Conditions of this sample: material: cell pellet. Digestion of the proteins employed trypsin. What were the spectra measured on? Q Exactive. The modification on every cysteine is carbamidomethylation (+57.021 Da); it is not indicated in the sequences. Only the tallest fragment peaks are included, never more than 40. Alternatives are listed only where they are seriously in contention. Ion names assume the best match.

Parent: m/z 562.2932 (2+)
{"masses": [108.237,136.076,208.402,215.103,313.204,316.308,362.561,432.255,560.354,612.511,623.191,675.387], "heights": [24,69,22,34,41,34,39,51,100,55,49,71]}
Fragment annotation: 136.076: imm Y, 215.103: b2, 432.255: y4, 560.354: y5, 675.387: y6
Possible peptides:
#1 VDAYDKVTGR, probability 0.90
PTMs: none
Elemental formula: C48H78N14O17
Calculated monoisotopic mass: 1122.5669 Da
Intensity explained: 55%
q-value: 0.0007
Observed mass: 1122.572 Da
Residues the ladder does not order: V1-D2, A3-Y4, V7-R10